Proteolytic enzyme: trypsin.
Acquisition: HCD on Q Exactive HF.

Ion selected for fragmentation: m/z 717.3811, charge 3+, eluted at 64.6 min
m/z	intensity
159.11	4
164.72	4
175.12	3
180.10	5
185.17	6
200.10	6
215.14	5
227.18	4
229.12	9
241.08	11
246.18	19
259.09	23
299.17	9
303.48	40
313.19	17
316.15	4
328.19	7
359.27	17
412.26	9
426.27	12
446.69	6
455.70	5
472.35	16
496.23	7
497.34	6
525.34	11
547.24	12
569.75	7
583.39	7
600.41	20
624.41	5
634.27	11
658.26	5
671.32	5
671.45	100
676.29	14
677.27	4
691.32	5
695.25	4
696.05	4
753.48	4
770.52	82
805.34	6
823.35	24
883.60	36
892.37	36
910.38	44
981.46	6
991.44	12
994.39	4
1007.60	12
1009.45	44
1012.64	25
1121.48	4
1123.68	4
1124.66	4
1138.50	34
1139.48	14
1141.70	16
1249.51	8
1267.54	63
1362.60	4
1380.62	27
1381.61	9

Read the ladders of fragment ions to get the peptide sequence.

With a charge of 3+, the precursor at m/z 717.3811 amounts to 2149.121 Da as a neutral molecule.

The y series goes from the C-terminus, and its starting value is water plus a proton (19.018):
y2 246.18: +227.16 = a gap consistent with K + V
y3 359.27: +113.09 = L/I
y4 472.35: +113.08 = L/I
y5 600.41: +128.06 = Q
y6 671.45: +71.04 = A
y7 770.52: +99.07 = V
y8 883.60: +113.08 = L/I
y9 1012.64: +129.04 = E
y10 1141.70: +129.06 = E
Taking the last y ion from MH+ leaves 1008.43 = a gap, left open

Reading the b ions from the N-terminus, with a proton (1.007) as the start:
b(n) 547.24: +546.23 = a gap, left open
b(n) 676.29: +129.05 = E
b(n) 823.35: +147.06 = F
b(n) 910.38: +87.03 = S
b(n) 1009.45: +99.07 = V
b(n) 1138.50: +129.05 = E
b(n) 1267.54: +129.04 = E
b(n) 1380.62: +113.08 = L/I

That gives <546.23>EFSVEELVAQLL<227.16>; these steps do not settle the rest. L is written for L/I.

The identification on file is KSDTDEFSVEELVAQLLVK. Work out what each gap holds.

Gap 546.23 -> KSDTD (546.229)
Gap 227.16 -> VK (227.163)
Its calculated mass is 2149.115 Da, and the precursor gives 2149.121.

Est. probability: 0.99
Annotation: 200.10 [internal-AQ], 227.18 [internal-LL], 229.12 [internal-VE], 241.08 [internal-EE-H2O], 246.18 [y2], 259.09 [internal-EE], 299.17 [internal-VAQ], 313.19 [internal-AQL], 316.15 [internal-SVE], 359.27 [y3], 412.26 [internal-LVAQ], 426.27 [internal-AQLL], 446.69 [b8-H2O^2+], 455.70 [b8^2+], 472.35 [y4], 496.23 [b9-H2O^2+], 547.24 [b5], 569.75 [b10^2+], 583.39 [y5-NH3], 600.41 [y5], 634.27 [b11^2+], 671.45 [y6], 676.29 [b6], 770.52 [y7], 805.34 [b7-H2O], 823.35 [b7], 883.60 [y8], 892.37 [b8-H2O], 910.38 [b8], 981.46 [a9], 991.44 [b9-H2O], 1009.45 [b9], 1012.64 [y9], 1121.48 [b10-NH3], 1123.68 [y10-H2O], 1124.66 [y10-NH3], 1138.50 [b10], 1141.70 [y10], 1267.54 [b11], 1362.60 [b12-H2O], 1380.62 [b12]